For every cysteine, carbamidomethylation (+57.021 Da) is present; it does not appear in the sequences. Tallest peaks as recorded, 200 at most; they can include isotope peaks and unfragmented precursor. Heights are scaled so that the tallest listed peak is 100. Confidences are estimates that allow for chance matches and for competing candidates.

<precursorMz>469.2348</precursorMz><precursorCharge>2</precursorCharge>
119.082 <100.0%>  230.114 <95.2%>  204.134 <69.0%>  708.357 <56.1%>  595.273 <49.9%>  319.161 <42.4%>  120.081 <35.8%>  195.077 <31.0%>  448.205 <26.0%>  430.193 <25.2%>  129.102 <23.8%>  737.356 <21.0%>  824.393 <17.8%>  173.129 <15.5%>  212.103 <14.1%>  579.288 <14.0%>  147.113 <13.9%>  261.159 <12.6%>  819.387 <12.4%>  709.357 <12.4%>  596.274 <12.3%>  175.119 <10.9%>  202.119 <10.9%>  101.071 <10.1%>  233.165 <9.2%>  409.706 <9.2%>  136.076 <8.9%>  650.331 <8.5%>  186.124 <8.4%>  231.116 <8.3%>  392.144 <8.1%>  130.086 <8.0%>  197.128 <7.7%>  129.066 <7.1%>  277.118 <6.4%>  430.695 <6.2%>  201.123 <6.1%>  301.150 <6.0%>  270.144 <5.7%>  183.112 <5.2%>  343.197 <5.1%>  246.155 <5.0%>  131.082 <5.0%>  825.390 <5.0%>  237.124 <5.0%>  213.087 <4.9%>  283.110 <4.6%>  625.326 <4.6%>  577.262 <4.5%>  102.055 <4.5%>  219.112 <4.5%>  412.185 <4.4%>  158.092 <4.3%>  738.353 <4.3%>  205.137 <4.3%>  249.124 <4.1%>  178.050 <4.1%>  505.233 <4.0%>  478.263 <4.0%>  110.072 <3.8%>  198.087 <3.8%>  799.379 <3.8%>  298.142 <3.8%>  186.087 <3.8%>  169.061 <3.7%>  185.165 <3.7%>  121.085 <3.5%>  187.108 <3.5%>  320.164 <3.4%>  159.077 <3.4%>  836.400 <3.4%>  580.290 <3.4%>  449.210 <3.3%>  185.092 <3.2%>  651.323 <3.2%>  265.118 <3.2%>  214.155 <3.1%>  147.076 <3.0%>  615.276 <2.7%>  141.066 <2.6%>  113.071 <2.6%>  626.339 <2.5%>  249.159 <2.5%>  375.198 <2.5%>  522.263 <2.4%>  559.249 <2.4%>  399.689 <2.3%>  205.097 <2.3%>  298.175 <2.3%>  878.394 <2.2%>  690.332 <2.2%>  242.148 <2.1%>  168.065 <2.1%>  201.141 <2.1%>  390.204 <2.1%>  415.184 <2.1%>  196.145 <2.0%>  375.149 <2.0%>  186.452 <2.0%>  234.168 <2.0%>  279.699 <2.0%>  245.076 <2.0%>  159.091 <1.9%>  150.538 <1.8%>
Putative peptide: TQIFEDGK [99%]
Mods: none
Molecular formula: C41H64N10O15
Calculated mass: 936.4553 Da
Bond coverage: 6 of 7
Cleavage: one end was not made by the enzyme
Residues the ladder does not order: T1-Q2
Fragment ions: b2 (230.114), y2 (204.134), y6 (708.357), y5 (595.273), y3 (319.161), immonium F (120.081), y4 (448.205), y4-H2O (430.193), y1-H2O (129.102), b2-H2O (212.103), y1 (147.113), int IF (261.159), y7-NH3 (819.387), y6 13C (709.357), y5 13C (596.274), a2 (202.119), immonium Q (101.071), int IF-CO (233.165), y7-H2O^2 (409.706), y2-H2O (186.124), b2 13C (231.116), int FED (392.144), y1-NH3 (130.086), int FE (277.118), y3-H2O (301.150), b3 (343.197), b2-NH3 (213.087), y5-H2O (577.262), immonium E (102.055), y2 13C (205.137), int FE-CO (249.124), int IFED (505.233), y5^2 (298.142), immonium F 13C (121.085), y2-NH3 (187.108), y3 13C (320.164), y4 13C (449.210), int QI-CO (214.155), int QI (242.148), int IFE (390.204), int IF-CO 13C (234.168), int ED (245.076)

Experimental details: enzyme=trypsin. These are HCD spectra acquired on Q Exactive HF.